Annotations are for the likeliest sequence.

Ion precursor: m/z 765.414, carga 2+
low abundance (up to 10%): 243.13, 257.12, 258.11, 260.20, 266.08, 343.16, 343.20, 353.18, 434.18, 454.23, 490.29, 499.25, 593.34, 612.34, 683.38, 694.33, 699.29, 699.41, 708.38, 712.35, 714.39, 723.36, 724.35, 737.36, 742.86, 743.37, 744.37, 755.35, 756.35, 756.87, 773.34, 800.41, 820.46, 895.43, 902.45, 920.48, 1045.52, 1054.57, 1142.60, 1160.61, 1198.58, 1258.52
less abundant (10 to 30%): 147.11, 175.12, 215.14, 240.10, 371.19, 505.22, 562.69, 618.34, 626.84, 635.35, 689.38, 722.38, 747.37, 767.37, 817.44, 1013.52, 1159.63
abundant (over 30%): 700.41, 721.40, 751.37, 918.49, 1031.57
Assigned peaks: 147.11 is y1 +K; 260.20 is y2 +L; 490.29 is y4 +ET; 618.34 is y5 +Q; 689.38 is y6 +A; 817.44 is y7 +Q; 918.49 is y8 +T; 1031.57 is y9 +L; 1159.63 is y10 +Q; 243.13 is b2 +LQ[+0.9840]; 371.19 is b3 +Q; 499.25 is b4 +Q; 612.34 is b5 +L; 800.41 is y7-NH3; 1142.60 is y10-NH3; 635.35 is y11-H2O²⁺; 353.18 is b3-H2O; 215.14 is a2; 343.20 is a3; 257.12 is internal QQ; 258.11 is internal Q[+0.9840]Q
Match: LQ[+0.9840]QQLTQAQETLK
Confidence: 0.99
Runners-up: none
Matched intensity: 44%
Bonds covered: 10 of 12
Organism: Homo sapiens
Neutral mass: 1528.813 Da

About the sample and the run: Source species: Homo sapiens. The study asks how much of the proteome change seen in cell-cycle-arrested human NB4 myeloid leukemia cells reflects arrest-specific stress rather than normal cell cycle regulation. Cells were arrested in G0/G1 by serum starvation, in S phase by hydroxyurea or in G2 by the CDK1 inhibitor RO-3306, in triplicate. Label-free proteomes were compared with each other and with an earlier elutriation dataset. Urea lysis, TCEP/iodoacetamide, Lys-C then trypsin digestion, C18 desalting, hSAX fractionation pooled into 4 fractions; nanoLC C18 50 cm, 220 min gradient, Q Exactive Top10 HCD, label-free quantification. Experimental condition: strain: NB4; material: cells; medium: RPMI-1640; method: label-free nanoLC-MS/MS, Q Exactive, Top10 HCD. The digestion used trypsin. The peptide ions were fragmented by HCD.